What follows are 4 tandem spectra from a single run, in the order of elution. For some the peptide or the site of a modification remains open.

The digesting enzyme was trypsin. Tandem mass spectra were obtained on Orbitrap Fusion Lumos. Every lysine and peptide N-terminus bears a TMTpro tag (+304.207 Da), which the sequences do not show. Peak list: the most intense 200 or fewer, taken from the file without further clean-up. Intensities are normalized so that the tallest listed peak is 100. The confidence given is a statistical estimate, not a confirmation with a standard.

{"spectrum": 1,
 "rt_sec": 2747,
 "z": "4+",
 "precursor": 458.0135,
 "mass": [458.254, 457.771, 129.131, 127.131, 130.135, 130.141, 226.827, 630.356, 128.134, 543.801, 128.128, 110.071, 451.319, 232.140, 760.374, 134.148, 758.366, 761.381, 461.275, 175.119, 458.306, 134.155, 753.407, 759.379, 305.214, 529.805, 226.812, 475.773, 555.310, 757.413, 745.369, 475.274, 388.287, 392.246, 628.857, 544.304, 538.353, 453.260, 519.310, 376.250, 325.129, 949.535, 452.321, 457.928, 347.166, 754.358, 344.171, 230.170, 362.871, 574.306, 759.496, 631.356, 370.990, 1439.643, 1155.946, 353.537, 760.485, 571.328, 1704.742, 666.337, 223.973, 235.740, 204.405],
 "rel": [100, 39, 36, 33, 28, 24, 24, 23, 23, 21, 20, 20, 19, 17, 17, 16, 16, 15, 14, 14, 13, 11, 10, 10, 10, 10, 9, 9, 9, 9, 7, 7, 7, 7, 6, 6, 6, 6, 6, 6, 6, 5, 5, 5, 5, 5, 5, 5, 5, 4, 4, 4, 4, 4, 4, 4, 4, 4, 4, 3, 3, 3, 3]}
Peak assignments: imm(H) at 110.071, tag reporter at 127.131, tag reporter at 128.128, tag reporter at 128.134, tag reporter at 129.131, tag reporter at 130.135, tag reporter at 130.141, tag reporter at 134.148, tag reporter at 134.155, y1 at 175.119, y2 at 232.140, tag ion at 305.214, y3 at 347.166, b7+++ at 362.871, b6++ at 475.274, b7++ at 543.801, b7++ isotope at 544.304, b9++ at 628.857, y6 at 630.356, y6 isotope at 631.356, b6 at 949.535
What it could be:
#1 RTGQTTHLGILDGR: 90%
PTMs: only the fixed ones | Calculated mass: 1828.0240 Da

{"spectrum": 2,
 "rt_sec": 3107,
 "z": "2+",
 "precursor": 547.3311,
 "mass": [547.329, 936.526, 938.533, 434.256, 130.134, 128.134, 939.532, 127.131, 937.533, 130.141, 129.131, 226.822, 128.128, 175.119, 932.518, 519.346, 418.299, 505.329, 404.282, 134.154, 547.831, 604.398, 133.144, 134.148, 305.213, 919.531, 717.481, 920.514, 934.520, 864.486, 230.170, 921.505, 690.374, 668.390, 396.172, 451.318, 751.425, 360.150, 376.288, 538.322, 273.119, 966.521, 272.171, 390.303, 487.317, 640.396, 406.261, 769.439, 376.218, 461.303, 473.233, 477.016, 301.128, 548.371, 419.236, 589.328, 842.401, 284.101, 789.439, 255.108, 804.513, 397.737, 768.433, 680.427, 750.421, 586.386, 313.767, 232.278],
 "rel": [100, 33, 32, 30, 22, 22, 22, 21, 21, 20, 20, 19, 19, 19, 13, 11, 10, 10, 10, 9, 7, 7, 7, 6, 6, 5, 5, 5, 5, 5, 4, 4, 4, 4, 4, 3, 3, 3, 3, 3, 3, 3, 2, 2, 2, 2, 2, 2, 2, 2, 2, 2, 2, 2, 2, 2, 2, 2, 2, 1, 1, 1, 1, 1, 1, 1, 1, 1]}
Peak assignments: tag reporter at 127.131, tag reporter at 128.128, tag reporter at 128.134, tag reporter at 129.131, tag reporter at 130.134, tag reporter at 130.141, tag reporter at 133.144, tag reporter at 134.148, tag reporter at 134.154, y1 at 175.119, y2-NH3 at 273.119, tag ion at 305.213, y3-NH3 at 360.150, a1 at 376.288, b1 at 404.282, y4-NH3 at 473.233, b2-H2O at 487.317, b2 at 505.329, p-H2O++ at 538.322, p++ at 547.329, p++ isotope at 547.831, b3-H2O at 586.386, y5 at 589.328, b3 at 604.398, y6 at 690.374, b4 at 717.481, b5 at 804.513, b6 at 919.531
What it could be:
#1 VTVLSDR: 90%
PTMs: only the fixed ones | Calculated mass: 1092.6464 Da

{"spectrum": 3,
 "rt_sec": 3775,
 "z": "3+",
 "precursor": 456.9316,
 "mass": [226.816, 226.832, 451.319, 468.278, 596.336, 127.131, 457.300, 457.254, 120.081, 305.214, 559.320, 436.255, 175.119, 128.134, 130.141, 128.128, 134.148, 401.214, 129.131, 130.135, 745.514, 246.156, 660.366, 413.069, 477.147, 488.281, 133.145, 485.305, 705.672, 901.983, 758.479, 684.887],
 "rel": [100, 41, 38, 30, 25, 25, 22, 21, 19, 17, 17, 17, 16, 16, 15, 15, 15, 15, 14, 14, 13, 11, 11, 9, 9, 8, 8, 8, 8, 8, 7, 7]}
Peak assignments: tag reporter at 127.131, tag reporter at 128.128, tag reporter at 128.134, tag reporter at 129.131, tag reporter at 130.135, tag reporter at 130.141, tag reporter at 133.145, tag reporter at 134.148, y1 at 175.119, y2 at 246.156, tag ion at 305.214, b1 at 468.278, y4 at 488.281, y5 at 559.320, b2 at 596.336, y6 at 660.366
What it could be:
#1 YQLTALEAR: 99%
PTMs: only the fixed ones | Calculated mass: 1367.7734 Da

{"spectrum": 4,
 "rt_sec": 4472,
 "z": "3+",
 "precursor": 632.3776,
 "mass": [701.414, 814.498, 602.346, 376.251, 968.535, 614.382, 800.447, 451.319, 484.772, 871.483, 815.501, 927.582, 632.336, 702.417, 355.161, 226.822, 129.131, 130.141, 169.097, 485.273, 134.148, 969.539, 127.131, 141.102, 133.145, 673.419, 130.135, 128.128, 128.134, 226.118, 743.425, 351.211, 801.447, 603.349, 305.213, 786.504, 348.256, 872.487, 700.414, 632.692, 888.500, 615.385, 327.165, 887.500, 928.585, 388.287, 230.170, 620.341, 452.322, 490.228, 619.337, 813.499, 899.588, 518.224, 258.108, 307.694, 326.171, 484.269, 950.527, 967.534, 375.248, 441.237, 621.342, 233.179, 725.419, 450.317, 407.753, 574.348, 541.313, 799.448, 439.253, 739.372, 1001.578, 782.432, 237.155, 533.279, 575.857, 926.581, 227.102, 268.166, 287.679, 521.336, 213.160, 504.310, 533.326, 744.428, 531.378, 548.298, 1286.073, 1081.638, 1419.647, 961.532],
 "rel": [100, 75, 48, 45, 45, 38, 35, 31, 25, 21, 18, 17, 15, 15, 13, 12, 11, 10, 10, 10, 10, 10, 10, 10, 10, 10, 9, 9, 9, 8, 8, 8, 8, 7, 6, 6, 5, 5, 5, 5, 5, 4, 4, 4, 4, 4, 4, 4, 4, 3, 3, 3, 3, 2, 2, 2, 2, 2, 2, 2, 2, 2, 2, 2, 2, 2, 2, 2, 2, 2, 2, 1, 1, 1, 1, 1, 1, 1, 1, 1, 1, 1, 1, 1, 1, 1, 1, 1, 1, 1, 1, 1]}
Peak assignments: none
What it could be: none found